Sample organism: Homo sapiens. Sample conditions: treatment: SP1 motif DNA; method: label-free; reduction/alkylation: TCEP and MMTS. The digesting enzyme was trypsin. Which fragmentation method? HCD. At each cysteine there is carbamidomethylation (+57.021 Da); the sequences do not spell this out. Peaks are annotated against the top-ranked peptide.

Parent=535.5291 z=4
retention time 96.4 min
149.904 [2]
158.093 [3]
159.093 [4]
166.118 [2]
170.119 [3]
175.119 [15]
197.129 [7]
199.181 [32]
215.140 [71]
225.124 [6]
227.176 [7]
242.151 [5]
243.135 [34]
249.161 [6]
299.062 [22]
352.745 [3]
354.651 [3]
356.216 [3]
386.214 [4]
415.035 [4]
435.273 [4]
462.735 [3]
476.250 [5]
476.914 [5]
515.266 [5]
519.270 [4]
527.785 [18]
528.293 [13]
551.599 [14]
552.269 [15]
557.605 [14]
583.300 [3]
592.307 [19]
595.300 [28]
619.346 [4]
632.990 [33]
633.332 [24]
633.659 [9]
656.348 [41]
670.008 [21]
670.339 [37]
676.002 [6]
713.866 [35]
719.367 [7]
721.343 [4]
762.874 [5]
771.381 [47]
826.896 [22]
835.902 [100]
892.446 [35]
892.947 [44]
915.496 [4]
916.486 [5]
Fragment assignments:
* 175.119 = y1+ +R
* 435.273 = y3+ +IF
* 527.785 = y7++
* 592.307 = y8++ +E
* 656.348 = y9++ +K
* 713.866 = y10++ +D
* 476.250 = y10+++
* 771.381 = y11++ +D
* 835.902 = y12++ +E
* 557.605 = y12+++
* 892.446 = y13++ +L
* 595.300 = y13+++
* 632.990 = y14+++ +L
* 676.002 = y15+++ +Q[Deamidated]
* 243.135 = b2+ +LQ[Deamidated]
* 356.216 = b3+ +L
* 158.093 = y1-NH3+
* 519.270 = y7-NH3++
* 583.300 = y8-H2O++
* 762.874 = y11-NH3++
* 826.896 = y12-H2O++
* 225.124 = b2-H2O+
* 215.140 = a2+
* 199.181 = internal LL-CO
* 227.176 = internal LL
* 528.293 = internal KENR
* 159.093 = immonium W
* 892.947 = y13++ iso1
Proposed sequence: LQ[Deamidated]LLEDDKENRYWIFR (0.98)
Mods: deamidation on Q2
Theoretical neutral mass: 2138.0797 Da
Intensity explained: 75%
From protein: Poly [ADP-ribose] polymerase 1 (PARP1, P09874)
Location: 572-587
Organism: Homo sapiens
Measured neutral mass: 2138.087 Da